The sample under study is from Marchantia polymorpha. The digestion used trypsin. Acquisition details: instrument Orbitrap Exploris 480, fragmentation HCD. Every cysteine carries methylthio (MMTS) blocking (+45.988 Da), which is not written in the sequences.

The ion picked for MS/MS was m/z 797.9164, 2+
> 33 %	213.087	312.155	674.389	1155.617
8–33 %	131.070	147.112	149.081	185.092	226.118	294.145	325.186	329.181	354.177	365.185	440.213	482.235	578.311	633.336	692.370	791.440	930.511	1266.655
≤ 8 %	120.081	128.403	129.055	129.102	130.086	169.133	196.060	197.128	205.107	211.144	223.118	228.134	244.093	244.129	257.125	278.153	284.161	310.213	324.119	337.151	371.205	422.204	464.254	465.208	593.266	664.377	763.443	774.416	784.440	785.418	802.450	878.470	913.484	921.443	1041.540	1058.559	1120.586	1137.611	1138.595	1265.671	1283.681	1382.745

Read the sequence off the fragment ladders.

Precursor: m/z 797.9164; charge: 2+; neutral mass: 1593.818 Da.

y series, C-terminal residue first, counted from water plus a proton (19.018):
y1 147.112: +128.094 = K
y2 278.153: +131.041 = M
y3 365.185: +87.032 = S
y4 464.254: +99.069 = V
y6 674.389: +210.135 = a gap that fits L/I + P (order open)
y7 802.450: +128.061 = Q
y8 930.511: +128.061 = Q
y9 1058.559: +128.048 = Q
y10 1155.617: +97.058 = P
y11 1283.681: +128.064 = Q
y12 1382.745: +99.064 = V
From the last y ion to the intact peptide (MH+): 212.08 = a gap that fits D + P (order open)

b series, read from the N-terminus, starting from a proton (1.007):
b2 213.087: +212.080 = a gap that fits D + P (order open)
b3 312.155: +99.068 = V
b4 440.213: +128.058 = Q
b? 921.443: +481.230 = an unread stretch

These steps get as far as [212.080 Da]VQPQQQ[210.135 Da]VSMK, leaving the gaps open.

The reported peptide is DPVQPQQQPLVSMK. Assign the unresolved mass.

The gap of 212.080 is DP, calculated 212.080.
The gap of 210.135 is PL, calculated 210.137.
Whole peptide: calculated 1593.818 Da, measured 1593.818.

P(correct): 99%
Labelled peaks:
- y1, 147.11
- y2, 278.15
- y3, 365.19
- y4, 464.25
- y6, 674.39
- y7, 802.45
- y8, 930.51
- y9, 1058.56
- y10, 1155.62
- y10²⁺, 578.31
- y11, 1283.68
- y12, 1382.75
- b2, 213.09
- b3, 312.16
- b4, 440.21
- b8, 921.44
- y1-H2O, 129.10
- y1-NH3, 130.09
- y7-H2O, 784.44
- y7-NH3, 785.42
- y8-NH3, 913.48
- y9-NH3, 1041.54
- y10-H2O, 1137.61
- y10-NH3, 1138.60
- y11-H2O, 1265.67
- y11-NH3, 1266.66
- y11-H2O²⁺, 633.34
- b3-H2O, 294.15
- b4-H2O, 422.20
- a2, 185.09
- a3, 284.16
- int(PV-CO), 169.13
- int(PV), 197.13
- int(PL), 211.14
- int(QP), 226.12
- int(VQ), 228.13
- int(QQ), 257.13
- int(PLV), 310.21
- int(PVQ), 325.19
- int(QPQ), 354.18
- int(QPQQ), 482.24
- int(PQQQPL), 692.37